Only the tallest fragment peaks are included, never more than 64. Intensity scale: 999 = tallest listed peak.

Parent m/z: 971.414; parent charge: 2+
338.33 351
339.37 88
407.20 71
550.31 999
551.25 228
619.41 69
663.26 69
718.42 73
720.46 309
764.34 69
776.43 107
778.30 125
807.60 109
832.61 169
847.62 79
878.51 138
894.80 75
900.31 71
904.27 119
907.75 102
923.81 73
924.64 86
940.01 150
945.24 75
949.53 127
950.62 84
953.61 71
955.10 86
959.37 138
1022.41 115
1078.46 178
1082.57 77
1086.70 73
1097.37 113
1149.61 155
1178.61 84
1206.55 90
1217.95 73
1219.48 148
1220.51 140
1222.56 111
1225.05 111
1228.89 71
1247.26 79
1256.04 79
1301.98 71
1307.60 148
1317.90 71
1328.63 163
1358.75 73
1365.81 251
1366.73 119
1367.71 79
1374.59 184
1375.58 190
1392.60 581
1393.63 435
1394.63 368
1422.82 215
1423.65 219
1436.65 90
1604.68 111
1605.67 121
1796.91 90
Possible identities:
#1 YDQLGGM[Oxidation]MM[Oxidation]YGIPDYR (50%)
#2 YDQLGGM[Oxidation]M[Oxidation]MYGIPDYR (25%)
#3 YDQLGGMM[Oxidation]M[Oxidation]YGIPDYR (25%)
Annotated peaks, assuming the first: 338.33 -> y2 +YR, 550.31 -> y4 +PD, 663.26 -> y5 +I, 720.46 -> y6 +G, 1365.81 -> y11, 1422.82 -> y12 +G, 832.61 -> y14^2 +QL, 407.20 -> b3 +YDQ, 1222.56 -> b10, 1392.60 -> b12 +GI, 1604.68 -> b14 +PD, 764.34 -> b7-NH3, 1374.59 -> b12-H2O, 1375.58 -> b12-NH3, 551.25 -> y4 M+1, 1366.73 -> y11 M+1, 1393.63 -> b12 M+1, 1423.65 -> y12 M+1, 1605.67 -> b14 M+1

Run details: Species listed for the study: Bathymodiolus thermophilus and Bathymodiolus azoricus. Proteolysis: trypsin. Fragment m/z values are accurate only to about 0.5.